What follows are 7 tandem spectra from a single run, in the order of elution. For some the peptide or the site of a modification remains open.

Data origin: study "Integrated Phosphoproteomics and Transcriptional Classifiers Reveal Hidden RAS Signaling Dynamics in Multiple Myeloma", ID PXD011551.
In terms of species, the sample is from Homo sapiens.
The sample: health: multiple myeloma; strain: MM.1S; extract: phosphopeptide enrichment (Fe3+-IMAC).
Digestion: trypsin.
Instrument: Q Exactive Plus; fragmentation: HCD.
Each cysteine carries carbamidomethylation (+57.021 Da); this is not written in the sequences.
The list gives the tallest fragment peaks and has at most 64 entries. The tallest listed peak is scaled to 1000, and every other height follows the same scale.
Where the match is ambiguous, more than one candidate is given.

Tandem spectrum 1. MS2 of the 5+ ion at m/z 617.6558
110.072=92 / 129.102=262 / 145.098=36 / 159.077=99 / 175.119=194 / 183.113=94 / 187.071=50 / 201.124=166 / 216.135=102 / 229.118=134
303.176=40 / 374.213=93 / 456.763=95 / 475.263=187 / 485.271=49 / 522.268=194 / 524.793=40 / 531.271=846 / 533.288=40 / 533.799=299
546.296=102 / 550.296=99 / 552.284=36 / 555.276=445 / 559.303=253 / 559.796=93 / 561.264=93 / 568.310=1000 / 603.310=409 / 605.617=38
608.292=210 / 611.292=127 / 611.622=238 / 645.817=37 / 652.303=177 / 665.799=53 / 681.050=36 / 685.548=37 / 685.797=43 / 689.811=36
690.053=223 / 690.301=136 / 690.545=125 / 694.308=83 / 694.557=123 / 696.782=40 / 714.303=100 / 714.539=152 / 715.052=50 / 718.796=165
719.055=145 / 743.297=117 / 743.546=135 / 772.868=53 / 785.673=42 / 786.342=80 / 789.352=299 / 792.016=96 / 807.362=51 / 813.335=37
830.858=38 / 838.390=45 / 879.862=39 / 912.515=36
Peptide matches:
* IDASKNEEDEGHSNSS[+79.9663]PRHS[+79.9663]EAATAQR isolated at M+1 - 75%
* IDASKNEEDEGHS[+79.9663]NSSPRHS[+79.9663]EAATAQR isolated at M+1 - 5%
* something else - 20%
The doubt is over which residue is modified.
Identified fragments, taking the likeliest candidate:
| m/z | ion |
|---|---|
| 110.07 | imm. H |
| 175.12 | y1 |
| 201.12 | a2 |
| 229.12 | b2 |
| 303.18 | y2 |
| 374.21 | y3 |
| 475.26 | y4 |
| 546.30 | y5 |
| 603.31 | y11-H3PO4++ |
| 652.30 | y11++ |
| 830.86 | y15-H3PO4++ |
| 879.86 | y15++ |

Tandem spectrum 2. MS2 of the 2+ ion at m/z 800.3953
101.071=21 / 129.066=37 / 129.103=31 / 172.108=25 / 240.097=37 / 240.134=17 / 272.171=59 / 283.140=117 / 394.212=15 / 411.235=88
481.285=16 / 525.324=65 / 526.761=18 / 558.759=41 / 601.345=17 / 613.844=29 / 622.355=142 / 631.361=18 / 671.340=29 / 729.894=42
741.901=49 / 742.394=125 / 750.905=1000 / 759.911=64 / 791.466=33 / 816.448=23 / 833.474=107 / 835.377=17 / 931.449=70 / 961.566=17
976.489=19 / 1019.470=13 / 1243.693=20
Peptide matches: no reliable match

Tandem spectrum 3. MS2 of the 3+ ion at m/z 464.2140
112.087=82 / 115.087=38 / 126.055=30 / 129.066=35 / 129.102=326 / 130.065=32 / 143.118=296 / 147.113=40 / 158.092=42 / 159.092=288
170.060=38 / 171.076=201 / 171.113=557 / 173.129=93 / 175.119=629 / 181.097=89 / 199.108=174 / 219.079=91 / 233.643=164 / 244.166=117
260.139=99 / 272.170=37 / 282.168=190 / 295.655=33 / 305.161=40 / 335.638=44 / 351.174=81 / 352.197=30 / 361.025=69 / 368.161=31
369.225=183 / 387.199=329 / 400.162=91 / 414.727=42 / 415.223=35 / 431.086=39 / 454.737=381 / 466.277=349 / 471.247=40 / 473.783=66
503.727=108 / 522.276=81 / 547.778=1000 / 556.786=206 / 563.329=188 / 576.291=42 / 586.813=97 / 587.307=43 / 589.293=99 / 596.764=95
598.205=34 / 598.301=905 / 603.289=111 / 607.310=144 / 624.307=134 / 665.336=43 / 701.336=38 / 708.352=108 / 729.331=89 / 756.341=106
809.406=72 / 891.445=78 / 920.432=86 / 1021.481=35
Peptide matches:
* PTWGARPAS[+79.9663]PDR - 90%
Identified fragments:
| m/z | ion |
|---|---|
| 112.09 | imm. R-NH3 |
| 129.07 | int GA |
| 158.09 | y1-NH3 |
| 159.09 | imm. W |
| 171.11 | a2 |
| 175.12 | y1 |
| 181.10 | b2-H2O |
| 199.11 | b2 |
| 387.20 | y3 |
| 454.74 | y9-H3PO4++ |
| 471.25 | int WGAR |
| 503.73 | y9++ |
| 547.78 | y10-H3PO4++ |
| 596.76 | y10++ |
| 598.30 | y11-H3PO4++ |
| 624.31 | y6-H3PO4 |

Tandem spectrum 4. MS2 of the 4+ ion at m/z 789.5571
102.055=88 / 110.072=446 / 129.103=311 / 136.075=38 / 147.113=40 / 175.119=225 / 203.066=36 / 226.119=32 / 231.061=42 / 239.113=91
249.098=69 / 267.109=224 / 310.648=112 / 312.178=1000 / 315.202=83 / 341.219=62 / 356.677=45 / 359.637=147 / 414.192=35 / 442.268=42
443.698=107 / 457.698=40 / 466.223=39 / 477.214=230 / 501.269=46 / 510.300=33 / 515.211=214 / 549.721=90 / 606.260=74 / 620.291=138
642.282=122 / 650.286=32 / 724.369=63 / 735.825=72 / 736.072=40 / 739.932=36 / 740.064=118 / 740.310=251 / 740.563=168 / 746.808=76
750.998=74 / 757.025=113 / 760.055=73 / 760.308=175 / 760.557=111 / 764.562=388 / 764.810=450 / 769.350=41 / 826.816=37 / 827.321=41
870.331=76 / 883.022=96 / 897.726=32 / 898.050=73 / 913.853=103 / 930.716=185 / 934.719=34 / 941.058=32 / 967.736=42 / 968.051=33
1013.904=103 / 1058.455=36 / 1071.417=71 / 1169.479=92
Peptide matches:
* HEAGRS[+79.9663]PVDSLSSCSSSYDGS[+79.9663]DREDHR isolated at M+2 - 80%
* HEAGRS[+79.9663]PVDSLSSCS[+79.9663]SSYDGSDREDHR isolated at M+2 - 5%
* HEAGRS[+79.9663]PVDSLSSCSS[+79.9663]SYDGSDREDHR isolated at M+2 - 5%
The doubt is over which residue is modified.
Identified fragments, taking the likeliest candidate:
| m/z | ion |
|---|---|
| 102.06 | imm. E |
| 110.07 | imm. H |
| 136.08 | imm. Y |
| 175.12 | y1 |
| 203.07 | int DS |
| 239.11 | a2 |
| 249.10 | b2-H2O |
| 267.11 | b2 |
| 310.65 | b6-H3PO4++ |
| 312.18 | y2 |
| 356.68 | y5++ |
| 359.64 | b6++ |
| 414.19 | y6++ |
| 457.70 | b8++ |
| 466.22 | b9-H3PO4++ |
| 477.21 | y8-H3PO4++ |
| 515.21 | b9++ |
| 549.72 | b10-H2O++ |
| 606.26 | b11-H2O++ |
| 620.29 | b6-H3PO4 |
| 746.81 | y13-H3PO4++ |
| 764.56 | precursor-H3PO4++++ |
| 764.81 | precursor-H3PO4++++ isotope |
| 826.82 | y14-H3PO4++ |
| 827.32 | y14-H3PO4++ isotope |
| 870.33 | y15-H3PO4++ |
| 913.85 | y16-H3PO4++ |
| 1013.90 | y18-H3PO4++ |
| 1071.42 | b20-H2O++ |
| 1169.48 | y21-H3PO4++ |

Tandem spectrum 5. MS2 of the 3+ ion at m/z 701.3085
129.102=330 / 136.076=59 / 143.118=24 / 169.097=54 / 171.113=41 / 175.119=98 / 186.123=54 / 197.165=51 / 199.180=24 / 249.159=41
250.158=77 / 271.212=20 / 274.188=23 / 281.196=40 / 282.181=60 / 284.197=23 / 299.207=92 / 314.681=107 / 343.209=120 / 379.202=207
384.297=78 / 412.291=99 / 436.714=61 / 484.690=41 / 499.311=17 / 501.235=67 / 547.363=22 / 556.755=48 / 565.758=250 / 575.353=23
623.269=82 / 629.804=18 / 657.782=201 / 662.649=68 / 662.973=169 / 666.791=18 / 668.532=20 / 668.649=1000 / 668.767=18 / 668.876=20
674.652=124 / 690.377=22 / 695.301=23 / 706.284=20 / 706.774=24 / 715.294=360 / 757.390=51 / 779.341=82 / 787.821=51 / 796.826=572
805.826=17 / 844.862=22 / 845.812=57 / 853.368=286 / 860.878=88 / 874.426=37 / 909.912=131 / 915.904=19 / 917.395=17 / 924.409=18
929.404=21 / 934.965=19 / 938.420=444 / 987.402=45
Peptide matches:
* PSPWQSSTSTGES[+79.9663]SKEAQK - 35%
* something else - 65%
Identified fragments:
| m/z | ion |
|---|---|
| 129.10 | y1-H2O |
| 657.78 | y12-H2O++ |
| 666.79 | y12++ |
| 668.65 | precursor-H3PO4+++ |
| 690.38 | y6 |
| 695.30 | precursor-H2O+++ |
| 805.83 | b15-NH3++ |
| 853.37 | b8-H2O |
| 929.40 | b18-H3PO4++ |

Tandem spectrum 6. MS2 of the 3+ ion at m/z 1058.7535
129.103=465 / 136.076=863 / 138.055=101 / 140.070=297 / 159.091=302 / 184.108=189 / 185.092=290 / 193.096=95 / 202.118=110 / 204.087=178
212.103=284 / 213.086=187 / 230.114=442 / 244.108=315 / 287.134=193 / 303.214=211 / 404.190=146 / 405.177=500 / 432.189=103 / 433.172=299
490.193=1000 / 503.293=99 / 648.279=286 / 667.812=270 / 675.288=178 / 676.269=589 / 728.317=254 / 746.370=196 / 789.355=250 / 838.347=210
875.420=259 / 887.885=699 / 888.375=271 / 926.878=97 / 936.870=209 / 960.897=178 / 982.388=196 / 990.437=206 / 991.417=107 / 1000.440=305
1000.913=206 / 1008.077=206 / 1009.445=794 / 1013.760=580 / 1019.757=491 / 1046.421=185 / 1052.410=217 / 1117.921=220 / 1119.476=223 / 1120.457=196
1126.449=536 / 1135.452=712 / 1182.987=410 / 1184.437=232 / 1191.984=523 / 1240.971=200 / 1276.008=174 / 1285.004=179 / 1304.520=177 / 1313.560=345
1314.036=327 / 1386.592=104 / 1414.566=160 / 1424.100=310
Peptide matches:
* QTGYGWICQECDS[+79.9663]SSSKEDENEAERK isolated at M+1 - 45%
* QTGYGWICQECDSSS[+79.9663]SKEDENEAERK isolated at M+1 - 25%
* QTGYGWICQECDSS[+79.9663]SSKEDENEAERK isolated at M+1 - 25%
* QTGYGWICQECDSSSS[+79.9663]KEDENEAERK isolated at M+1 - 5%
The doubt is over which residue is modified.
Identified fragments, taking the likeliest candidate:
| m/z | ion |
|---|---|
| 129.10 | y1-H2O |
| 136.08 | imm. Y |
| 159.09 | imm. W |
| 202.12 | a2 |
| 212.10 | b2-H2O |
| 213.09 | b2-NH3 |
| 230.11 | b2 |
| 244.11 | int GW |
| 287.13 | b3 |
| 303.21 | y2 |
| 432.19 | b4-H2O |
| 433.17 | b4-NH3 |
| 490.19 | b5-NH3 |
| 503.29 | y4 |
| 667.81 | y11++ |
| 675.29 | b6-H2O |
| 676.27 | b6-NH3 |
| 746.37 | y6 |
| 789.36 | b7-NH3 |
| 838.35 | y14++ |
| 875.42 | y7 |
| 926.88 | y16-H3PO4++ |
| 990.44 | y8 |
| 991.42 | y17-H3PO4++ |
| 1052.41 | precursor-H2O+++ |
| 1119.48 | y9 |
| 1135.45 | y19-H3PO4++ |
| 1184.44 | y19++ |
| 1191.98 | y20-H3PO4++ |
| 1240.97 | y20++ |
| 1313.56 | y22-H3PO4++ |

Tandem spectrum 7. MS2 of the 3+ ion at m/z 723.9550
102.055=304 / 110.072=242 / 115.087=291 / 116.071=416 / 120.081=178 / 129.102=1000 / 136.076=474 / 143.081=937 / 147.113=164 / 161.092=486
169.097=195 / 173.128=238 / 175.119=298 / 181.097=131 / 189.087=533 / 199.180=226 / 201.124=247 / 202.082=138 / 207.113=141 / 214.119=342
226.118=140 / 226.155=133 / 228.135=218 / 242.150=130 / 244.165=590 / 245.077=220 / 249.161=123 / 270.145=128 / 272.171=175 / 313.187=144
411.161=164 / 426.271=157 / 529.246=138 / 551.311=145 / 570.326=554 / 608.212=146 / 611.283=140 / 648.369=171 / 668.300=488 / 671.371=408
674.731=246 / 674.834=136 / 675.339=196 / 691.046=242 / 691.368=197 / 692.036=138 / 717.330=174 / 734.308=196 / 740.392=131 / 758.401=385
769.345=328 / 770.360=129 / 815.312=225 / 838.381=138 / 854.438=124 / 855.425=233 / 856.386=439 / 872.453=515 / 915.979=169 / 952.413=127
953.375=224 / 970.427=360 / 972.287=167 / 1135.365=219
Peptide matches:
* STPS[+79.9663]HGS[+79.9663]VSSLNSTGSLS[+79.9663]PK - 35%
* STPS[+79.9663]HGSVS[+79.9663]SLNSTGSLS[+79.9663]PK - 15%
* STPSHGS[+79.9663]VS[+79.9663]SLNSTGSLS[+79.9663]PK - 15%
* something else - 35%
The doubt is over which residue is modified.
Identified fragments, taking the likeliest candidate:
| m/z | ion |
|---|---|
| 110.07 | imm. H |
| 129.10 | y1-H2O |
| 147.11 | y1 |
| 161.09 | a2 |
| 189.09 | b2 |
| 226.16 | y2-H2O |
| 244.17 | y2 |
| 313.19 | y3-H3PO4 |
| 411.16 | y3 |
| 426.27 | y4-H3PO4 |
| 570.33 | y6-H3PO4 |
| 611.28 | y5 |
| 668.30 | y6 |
| 671.37 | y7-H3PO4 |
| 758.40 | y8-H3PO4 |
| 769.35 | y7 |
| 815.31 | b8-H3PO4 |
| 838.38 | y8-H2O |
| 856.39 | y8 |
| 872.45 | y9-H3PO4 |
| 952.41 | y9-H2O |
| 970.43 | y9 |